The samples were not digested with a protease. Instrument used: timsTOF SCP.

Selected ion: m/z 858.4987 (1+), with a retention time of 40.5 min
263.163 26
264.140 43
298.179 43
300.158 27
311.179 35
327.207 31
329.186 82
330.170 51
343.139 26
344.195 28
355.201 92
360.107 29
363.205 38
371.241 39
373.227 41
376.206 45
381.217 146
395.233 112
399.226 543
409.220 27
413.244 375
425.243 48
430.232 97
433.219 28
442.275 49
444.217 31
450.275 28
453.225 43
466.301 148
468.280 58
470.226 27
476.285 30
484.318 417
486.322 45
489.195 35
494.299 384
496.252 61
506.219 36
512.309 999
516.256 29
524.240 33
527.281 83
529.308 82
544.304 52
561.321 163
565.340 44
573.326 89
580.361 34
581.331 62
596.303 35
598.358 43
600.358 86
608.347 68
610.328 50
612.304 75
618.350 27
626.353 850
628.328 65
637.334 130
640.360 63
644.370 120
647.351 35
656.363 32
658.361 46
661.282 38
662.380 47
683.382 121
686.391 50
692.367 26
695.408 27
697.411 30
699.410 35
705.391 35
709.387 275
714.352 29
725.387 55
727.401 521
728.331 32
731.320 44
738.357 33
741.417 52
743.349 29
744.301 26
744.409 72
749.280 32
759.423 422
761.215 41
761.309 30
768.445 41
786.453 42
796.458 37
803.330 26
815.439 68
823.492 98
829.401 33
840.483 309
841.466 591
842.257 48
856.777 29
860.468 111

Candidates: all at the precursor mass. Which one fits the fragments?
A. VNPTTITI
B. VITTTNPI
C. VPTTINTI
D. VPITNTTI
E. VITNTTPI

Answer C: VPTTINTI. Matched b and y ions: 4 for A, 2 for B, 8 for C, 4 for D and 3 for E.

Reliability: almost certain, 99%
Assigned peaks:
512.309,b5
626.353,b6
841.466,p-NH3
399.226,b4
727.401,b7
759.423,y7
484.318,a5
494.299,b5-H2O
413.244,int PTTI
840.483,p-H2O
709.387,b7-H2O
561.321,y5
381.217,b4-H2O
644.370,y6-H2O
430.232,int TTIN
527.281,int PTTIN
329.186,y3-H2O
608.347,b6-H2O
628.328,int PTTINT
741.417,y7-H2O
544.304,y5-NH3
442.275,y4-H2O
662.380,y6
298.179,b3
598.358,a6
699.410,a7
300.158,int PTT